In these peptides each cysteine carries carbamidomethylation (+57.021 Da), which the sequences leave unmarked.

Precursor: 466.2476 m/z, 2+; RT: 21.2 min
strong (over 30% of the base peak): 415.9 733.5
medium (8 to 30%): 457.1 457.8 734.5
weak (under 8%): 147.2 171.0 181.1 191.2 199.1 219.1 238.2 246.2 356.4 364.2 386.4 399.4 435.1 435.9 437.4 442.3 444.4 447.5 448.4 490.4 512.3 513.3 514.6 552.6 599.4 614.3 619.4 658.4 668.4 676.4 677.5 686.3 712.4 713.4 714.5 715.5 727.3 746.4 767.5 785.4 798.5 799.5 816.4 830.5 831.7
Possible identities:
1) TPGGEMLVK (0.99)
Formula: C40H70N10O13S
Monoisotopic mass: 930.4845 Da
Protein match: Transcription elongation factor GreA (greA, P80240)
Position in protein: 144-152
Neutral mass: 930.481 Da
Fragment assignments: 147.2 (y(1)); 199.1 (b(2)); 415.9 (y(8)++); 457.1 (p-H2O++); 490.4 (y(4)); 676.4 (y(6)); 677.5 (y(6) 13C); 686.3 (b(7)); 733.5 (y(7)); 734.5 (y(7) 13C); 767.5 (b(8)-H2O); 785.4 (b(8)); 830.5 (y(8)); 831.7 (y(8) 13C)

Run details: Derived from Bacillus subtilis subsp. subtilis str. 168. Recorded for this sample: strain: 168 trp+; material: cells (intracellular proteins); extract: Arg-C digest; method: LTQ Orbitrap Elite, CID. Peptide fragmentation: CID. Expect fragment mass errors of up to 0.5 m/z.